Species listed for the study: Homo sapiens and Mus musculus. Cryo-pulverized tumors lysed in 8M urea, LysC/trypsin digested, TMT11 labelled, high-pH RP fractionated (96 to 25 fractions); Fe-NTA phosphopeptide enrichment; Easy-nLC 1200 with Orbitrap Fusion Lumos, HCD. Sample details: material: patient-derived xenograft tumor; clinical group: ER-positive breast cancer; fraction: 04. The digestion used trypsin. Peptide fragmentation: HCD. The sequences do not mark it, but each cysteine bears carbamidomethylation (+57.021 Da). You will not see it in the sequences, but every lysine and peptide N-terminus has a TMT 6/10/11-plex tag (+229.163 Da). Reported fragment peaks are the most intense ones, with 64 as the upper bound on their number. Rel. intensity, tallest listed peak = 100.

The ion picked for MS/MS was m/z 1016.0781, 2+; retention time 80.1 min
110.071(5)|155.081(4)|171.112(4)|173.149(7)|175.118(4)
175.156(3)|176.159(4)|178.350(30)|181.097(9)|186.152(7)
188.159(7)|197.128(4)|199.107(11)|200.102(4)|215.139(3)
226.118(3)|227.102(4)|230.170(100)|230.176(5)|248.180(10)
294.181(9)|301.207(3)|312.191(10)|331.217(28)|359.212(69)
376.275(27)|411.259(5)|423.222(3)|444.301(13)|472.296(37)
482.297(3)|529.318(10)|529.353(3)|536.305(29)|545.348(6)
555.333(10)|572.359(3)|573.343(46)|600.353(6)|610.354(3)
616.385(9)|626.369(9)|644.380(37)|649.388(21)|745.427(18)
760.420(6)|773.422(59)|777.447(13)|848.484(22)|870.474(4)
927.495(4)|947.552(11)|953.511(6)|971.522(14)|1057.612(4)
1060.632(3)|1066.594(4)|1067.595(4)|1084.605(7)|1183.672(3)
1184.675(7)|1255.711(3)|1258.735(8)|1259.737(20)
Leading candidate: ELTAEPTIVAQLCK [99%]
PTMs: only the fixed ones
Molecular formula: C84[13C]8H157N19[15N]2O27S
Calculated monoisotopic mass: 2030.1488 Da
Error: -3.5 ppm
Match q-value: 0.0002
From protein: Thiamine-triphosphatase (THTPA, Q9BU02)
Position in protein: 81-94
Taxon: Homo sapiens
Observed mass: 2030.142 Da
Annotation: 230.170 [intact tag], 359.212 [b1], 773.422 [b5], 573.343 [b3], 644.380 [b4], 472.296 [b2], 536.305 [y2], 331.217 [a1], 376.275 [y1], 848.484 [y5], 649.388 [y3], 745.427 [a5], 971.522 [b7], 444.301 [a2], 777.447 [y4], 199.107 [PT internal], 947.552 [y6], 555.333 [b3-H2O], 312.191 [PTI internal], 616.385 [a4], 626.369 [b4-H2O], 181.097 [PT-H2O internal], 294.181 [PTI-H2O internal], 1258.735 [y9], 1084.605 [b8], 545.348 [a3], 953.511 [b7-H2O], 760.420 [y4-NH3], 411.259 [PTIV internal], 227.102 [EP internal], 197.128 [LT-H2O internal], 200.102 [AQ internal], 870.474 [b6], 171.112 [VA internal], 1067.595 [b8-H2O M+1], 1066.594 [b8-H2O], 215.139 [LT internal], 1060.632 [y7], 610.354 [PTIVAQ internal], 482.297 [PTIVA internal], 1183.672 [b9]